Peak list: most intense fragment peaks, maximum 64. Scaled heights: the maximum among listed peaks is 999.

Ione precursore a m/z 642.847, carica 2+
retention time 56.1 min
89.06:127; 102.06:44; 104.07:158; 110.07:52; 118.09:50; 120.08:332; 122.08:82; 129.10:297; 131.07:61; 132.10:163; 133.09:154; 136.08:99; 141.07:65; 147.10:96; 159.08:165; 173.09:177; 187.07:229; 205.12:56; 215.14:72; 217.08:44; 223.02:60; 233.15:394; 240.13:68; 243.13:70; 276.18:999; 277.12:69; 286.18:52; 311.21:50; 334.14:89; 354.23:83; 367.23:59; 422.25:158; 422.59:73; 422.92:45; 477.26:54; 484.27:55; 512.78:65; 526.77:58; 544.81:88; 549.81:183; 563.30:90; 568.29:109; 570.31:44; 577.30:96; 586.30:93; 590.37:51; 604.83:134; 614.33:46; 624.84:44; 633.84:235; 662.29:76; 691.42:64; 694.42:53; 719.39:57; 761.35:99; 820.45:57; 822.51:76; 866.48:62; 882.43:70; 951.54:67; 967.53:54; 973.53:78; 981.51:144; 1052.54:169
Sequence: GEFEKKYVATL
Est. probability: 99%
Alternatives: nothing close
PTMs: none; Calculated monoisotopic mass: 1283.6762 Da; Bond coverage: 8 of 10; Protein: GTP-binding nuclear protein Ran (RAN, P62826); Precursor neutral mass: 1283.679 Da; Order not shown by the fragments: G1-E2, K6-Y7
Annotation:
- 233.15: y2
- 120.08: imm. F
- 633.84: p-H2O++
- 187.07: b2
- 549.81: y9++
- 1052.54: b9
- 159.08: a2
- 132.10: y1
- 981.51: b8
- 568.29: b10-H2O++
- 136.08: imm. Y
- 577.30: b10++
- 334.14: b3
- 822.51: y7
- 215.14: y2-H2O
- 882.43: b7
- 951.54: y8
- 526.77: b9++
- 694.42: y6
- 286.18: y3-H2O
- 102.06: imm. E

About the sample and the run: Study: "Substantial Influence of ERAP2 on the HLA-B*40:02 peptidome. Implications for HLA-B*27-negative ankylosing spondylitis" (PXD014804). Taxon: Homo sapiens. Sample details: strain: HMy2.C1R transfected with HLA-B*40:02; material: B lymphoblastoid cells; extract: HLA class I-bound peptides (W6/32 immunoaffinity, acid elution). Digestion enzyme: none used. The peptide ions were fragmented by HCD; the mass spectrometer was Q Exactive.